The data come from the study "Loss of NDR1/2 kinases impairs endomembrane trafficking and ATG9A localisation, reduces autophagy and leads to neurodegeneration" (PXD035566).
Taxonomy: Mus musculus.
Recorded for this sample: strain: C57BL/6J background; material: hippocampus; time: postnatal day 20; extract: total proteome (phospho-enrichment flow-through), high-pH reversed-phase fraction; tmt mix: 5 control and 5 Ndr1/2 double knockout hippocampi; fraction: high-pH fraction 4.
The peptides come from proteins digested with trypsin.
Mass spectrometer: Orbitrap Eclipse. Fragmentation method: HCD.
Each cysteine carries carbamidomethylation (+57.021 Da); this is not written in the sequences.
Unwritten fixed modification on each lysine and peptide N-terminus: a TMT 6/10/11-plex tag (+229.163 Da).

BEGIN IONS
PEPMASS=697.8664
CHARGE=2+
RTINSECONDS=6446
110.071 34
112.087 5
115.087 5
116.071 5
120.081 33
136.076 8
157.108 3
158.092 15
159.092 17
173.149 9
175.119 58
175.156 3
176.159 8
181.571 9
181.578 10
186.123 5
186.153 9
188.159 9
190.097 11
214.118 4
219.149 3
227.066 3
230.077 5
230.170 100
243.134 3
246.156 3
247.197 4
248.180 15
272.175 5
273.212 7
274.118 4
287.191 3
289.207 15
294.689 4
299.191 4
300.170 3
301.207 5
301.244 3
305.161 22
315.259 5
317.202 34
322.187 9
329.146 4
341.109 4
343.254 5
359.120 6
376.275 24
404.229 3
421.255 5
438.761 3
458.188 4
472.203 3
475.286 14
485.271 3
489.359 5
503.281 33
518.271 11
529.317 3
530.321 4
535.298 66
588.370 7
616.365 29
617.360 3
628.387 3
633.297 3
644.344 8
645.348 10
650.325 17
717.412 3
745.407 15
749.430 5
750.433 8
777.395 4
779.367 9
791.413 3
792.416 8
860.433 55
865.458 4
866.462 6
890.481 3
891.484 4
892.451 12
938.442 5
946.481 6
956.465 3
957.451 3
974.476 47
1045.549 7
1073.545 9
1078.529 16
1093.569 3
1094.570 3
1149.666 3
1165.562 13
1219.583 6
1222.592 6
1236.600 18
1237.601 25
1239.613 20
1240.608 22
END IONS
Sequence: SWIEDNVFR (99%)
PTMs: only the fixed ones | Chemical formula: C61[13C]4H96N15[15N]O18 | Calculated monoisotopic mass: 1393.7193 Da | Matched intensity: 64% | Bond coverage: 8 of 8 | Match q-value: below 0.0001 | Source protein: Cytoplasmic polyadenylation element-binding protein 2 (Cpeb2, Q812E0) | Position in protein: 123-131 | Species: Mus musculus
Fragment matches:
y1	175.12
y2	322.19
y3	421.26
y4	535.30
y5	650.33
y6	779.37
y7	892.45
y8	1078.53
b1	317.20
b2	503.28
b3	616.37
b4	745.41
b5	860.43
b6	974.48
b7	1073.55
y1-H2O	157.11
y1-NH3	158.09
y2-NH3	305.16
y3-NH3	404.23
y4-NH3	518.27
y5-NH3	633.30
b2-H2O	485.27
b6-H2O	956.47
b6-NH3	957.45
a1	289.21
a2	475.29
a3	588.37
a4	717.41
a6	946.48
a7	1045.55
internal NV-CO	186.12
internal NV	214.12
internal DN	230.08
internal IE	243.13
internal WI-CO	272.18
internal WI	300.17
internal DNV	329.15
internal EDN-H2O	341.11
internal EDN	359.12
internal EDNV	458.19
internal IEDN	472.20
imm. R-NH3	112.09
imm. F	120.08
imm. W	159.09
cleaved tag	230.17
Apparently also in the isolation window: ALDDFVLGSAR/2 at m/z 696.89, with y2 246.16, b3 529.32, b4 644.34, y7 749.43, b5 791.41, b6 890.48